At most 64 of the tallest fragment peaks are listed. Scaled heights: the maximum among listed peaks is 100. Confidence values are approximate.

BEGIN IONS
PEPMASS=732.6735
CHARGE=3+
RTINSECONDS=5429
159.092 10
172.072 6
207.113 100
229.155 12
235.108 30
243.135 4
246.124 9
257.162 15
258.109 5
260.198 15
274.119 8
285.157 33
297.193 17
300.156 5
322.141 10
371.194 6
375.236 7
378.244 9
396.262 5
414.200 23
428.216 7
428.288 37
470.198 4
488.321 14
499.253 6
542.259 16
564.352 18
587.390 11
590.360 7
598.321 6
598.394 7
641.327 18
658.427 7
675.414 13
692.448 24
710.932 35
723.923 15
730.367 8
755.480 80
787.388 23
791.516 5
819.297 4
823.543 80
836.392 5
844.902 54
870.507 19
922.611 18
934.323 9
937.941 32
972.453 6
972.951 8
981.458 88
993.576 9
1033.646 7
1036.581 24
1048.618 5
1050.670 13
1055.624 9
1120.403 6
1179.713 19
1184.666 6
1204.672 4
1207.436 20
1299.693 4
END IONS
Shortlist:
  SFSWDNC(+57.02)DEGKDPAVIRSL (firm, 99%)
Mods: carbamidomethylation on C7
Chemical formula: C94H142N26O33S
Theoretical neutral mass: 2194.9953 Da
Matched intensity: 49%
Bonds covered: 14 of 18
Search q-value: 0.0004
Protein: Ganglioside GM2 activator (GM2A, P17900)
Species: Homo sapiens
Specificity: one end was not made by the enzyme
Stretches of unproven order: S1-F2, G10-K11, R17-L19
Ions assigned: 207.113 (a2), 981.458 (y17^2), 755.480 (y7), 844.902 (y15^2), 937.941 (y16^2), 235.108 (b2), 787.388 (y14^2), 870.507 (y8), 488.321 (y4), 587.390 (y5), 322.141 (b3), 159.092 (immonium W), 246.124 (internal SW-CO), 378.244 (y7^2), 1055.624 (y10), 972.951 (y17-NH3^2), 274.119 (internal SW), 730.367 (y13^2), 658.427 (y6), 375.236 (y3), 1184.666 (y11), 972.453 (y17-H2O^2), 836.392 (y15-NH3^2), 1299.693 (y12)

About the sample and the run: Origin (species): Homo sapiens. Conditions of this sample: method: Orbitrap Fusion Lumos, chymotrypsin digest, EThcD. The sample was digested using chymotrypsin. Precursors were fragmented using HCD.